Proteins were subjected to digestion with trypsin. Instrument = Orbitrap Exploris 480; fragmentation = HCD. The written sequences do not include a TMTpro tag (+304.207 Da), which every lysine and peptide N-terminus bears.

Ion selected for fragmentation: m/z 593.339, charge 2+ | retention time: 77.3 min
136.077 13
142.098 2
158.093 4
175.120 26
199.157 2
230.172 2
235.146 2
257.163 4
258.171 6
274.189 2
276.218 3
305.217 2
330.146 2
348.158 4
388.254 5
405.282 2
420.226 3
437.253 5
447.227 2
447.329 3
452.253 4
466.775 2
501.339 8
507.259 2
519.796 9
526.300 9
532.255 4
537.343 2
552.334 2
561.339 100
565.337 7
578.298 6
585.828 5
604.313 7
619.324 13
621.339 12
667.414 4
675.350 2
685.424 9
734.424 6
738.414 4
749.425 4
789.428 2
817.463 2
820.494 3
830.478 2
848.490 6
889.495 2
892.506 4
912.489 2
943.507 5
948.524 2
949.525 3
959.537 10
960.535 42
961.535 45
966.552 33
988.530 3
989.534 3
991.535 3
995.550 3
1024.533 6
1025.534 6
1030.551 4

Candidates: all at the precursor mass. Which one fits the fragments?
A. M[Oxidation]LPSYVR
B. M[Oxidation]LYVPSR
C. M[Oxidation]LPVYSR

The answer is A. Matched b and y ions stand at 9 for A, 5 for B and 5 for C.

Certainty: confident, 99%
Assignments: 136.077: immonium Y, 158.093: y1-NH3, 175.120: y1, 257.163: y2-NH3, 274.189: y2, 305.217: tag ion, 330.146: internal PSY-H2O, 348.158: internal PSY, 420.226: y3-NH3, 437.253: y3, 447.227: internal PSYV, 452.253: b1, 501.339: b2-CH4SO, 507.259: y4-NH3, 537.343: a2, 561.339: precursor-CH4SO++, 565.337: b2, 604.313: y5-NH3, 621.339: y5, 685.424: b4-CH4SO, 734.424: y6, 749.425: b4, 848.490: b5-CH4SO, 912.489: b5